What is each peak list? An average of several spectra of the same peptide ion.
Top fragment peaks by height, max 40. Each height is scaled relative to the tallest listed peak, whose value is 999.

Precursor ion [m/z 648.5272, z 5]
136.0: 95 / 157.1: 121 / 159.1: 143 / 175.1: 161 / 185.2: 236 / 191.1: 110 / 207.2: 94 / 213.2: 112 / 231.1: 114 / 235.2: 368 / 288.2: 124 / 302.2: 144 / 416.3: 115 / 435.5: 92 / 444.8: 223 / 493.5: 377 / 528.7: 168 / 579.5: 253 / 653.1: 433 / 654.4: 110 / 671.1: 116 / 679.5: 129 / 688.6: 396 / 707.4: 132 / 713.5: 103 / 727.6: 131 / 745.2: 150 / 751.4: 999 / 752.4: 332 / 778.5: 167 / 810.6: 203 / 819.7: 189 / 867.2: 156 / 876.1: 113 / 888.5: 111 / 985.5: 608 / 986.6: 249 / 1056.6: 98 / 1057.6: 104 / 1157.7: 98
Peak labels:
175.1  y1 +R
654.4  y5
751.4  y6 +P
888.5  y7 +H
444.8  y7²⁺
985.5  y8 +P
493.5  y8²⁺
1056.6  y9 +A
1157.7  y10 +T
579.5  y10²⁺
653.1  y11²⁺ +F
688.6  y12²⁺ +A
745.2  y13²⁺ +L
159.1  b2 +TG
288.2  b3 +E
416.3  b4 +Q
671.1  b12²⁺
727.6  b13²⁺ +L
819.7  b15²⁺ +PS
876.1  b16²⁺ +I
157.1  y1-H2O
810.6  b15-H2O²⁺
867.2  b16-H2O²⁺
528.7  y9²⁺ or y14-H2O³⁺
679.5  y18³⁺ or y12-H2O²⁺
136.0  immonium Y
752.4  y6 13C
986.6  y8 13C
Assignment: TGEQFLAGVYHHLPSILAFTAPHPNSYDR
Assignment confidence: 99%
PTMs: none
Molecular formula: C149H216N40O42
Matched intensity: 78%
Bond coverage: 16 of 28
Order not fixed by the main ion series: T1-G2, F5-H12, P14-S15, N25-D28

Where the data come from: This one is from Zea mays. Precursor fragmentation: HCD. Low-resolution MS/MS; allow 0.5 m/z on fragment masses.